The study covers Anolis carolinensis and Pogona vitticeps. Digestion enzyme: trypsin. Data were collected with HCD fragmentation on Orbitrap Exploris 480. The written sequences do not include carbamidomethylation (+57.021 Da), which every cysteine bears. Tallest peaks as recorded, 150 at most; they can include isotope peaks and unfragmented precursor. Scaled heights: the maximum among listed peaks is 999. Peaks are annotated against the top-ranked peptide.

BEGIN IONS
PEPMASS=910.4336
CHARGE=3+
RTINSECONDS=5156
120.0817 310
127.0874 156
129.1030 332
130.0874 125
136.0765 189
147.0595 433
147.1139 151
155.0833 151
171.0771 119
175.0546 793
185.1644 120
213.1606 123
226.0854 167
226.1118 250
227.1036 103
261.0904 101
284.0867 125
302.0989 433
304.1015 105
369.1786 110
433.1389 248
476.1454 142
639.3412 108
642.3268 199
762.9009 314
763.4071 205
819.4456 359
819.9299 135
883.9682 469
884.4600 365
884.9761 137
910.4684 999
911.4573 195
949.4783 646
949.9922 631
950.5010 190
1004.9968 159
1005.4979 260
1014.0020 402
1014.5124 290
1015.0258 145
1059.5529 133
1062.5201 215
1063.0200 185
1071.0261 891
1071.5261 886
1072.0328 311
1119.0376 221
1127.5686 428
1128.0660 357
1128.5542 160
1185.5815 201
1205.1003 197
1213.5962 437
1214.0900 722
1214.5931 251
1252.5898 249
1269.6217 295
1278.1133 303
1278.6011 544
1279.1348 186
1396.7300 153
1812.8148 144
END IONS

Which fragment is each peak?
y1-H2O at 129.1030 | y1-NH3 at 130.0874 | a1 at 147.0595 | y1 at 147.1139 | b1 at 175.0546 | int(EM) at 261.0904 | int(EGD-H2O) at 284.0867 | int(EGD) at 302.0989 | b2 at 304.1015 | b4 at 476.1454 | y12 2+ at 642.3268 | y14 2+ at 762.9009 | y14 2+ M+1 at 763.4071 | y15 2+ at 819.4456 | y16 2+ at 883.9682 | y17 2+ at 949.4783 | y18-H2O 2+ at 1004.9968 | y18-NH3 2+ at 1005.4979 | y18 2+ at 1014.0020 | y18 2+ M+1 at 1014.5124 | y10 at 1059.5529 | y19-NH3 2+ at 1062.5201 | y19-NH3 2+ M+1 at 1063.0200 | y19 2+ at 1071.0261 | y19 2+ M+1 at 1071.5261 | y19 2+ M+2 at 1072.0328 | y20-NH3 2+ at 1119.0376 | y20 2+ at 1127.5686 | y20 2+ M+1 at 1128.0660 | y22-NH3 2+ at 1205.1003 | y22 2+ at 1213.5962 | y22 2+ M+1 at 1214.0900 | y22 2+ M+2 at 1214.5931 | y23-NH3 2+ at 1269.6217 | y23 2+ at 1278.1133 | y13 at 1396.7300

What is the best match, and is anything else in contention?
(+43.01)-MEGDLNEMEIQLSHANRQAAEATK
Confidence: good, 85%
Runners-up: none in contention

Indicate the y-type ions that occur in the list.
y1, y10, y12, y13, y14, y15, y16, y17, y18, y19, y20, y22 and y23.

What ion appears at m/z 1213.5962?
The ion y22 2+ accounts for m/z 1213.5962: the last 22 residues (GDLNEMEIQLSHANRQAAEATK), charge 2+.

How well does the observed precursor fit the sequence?
Since the calculated m/z is 910.4254, the error works out to +9.0 ppm.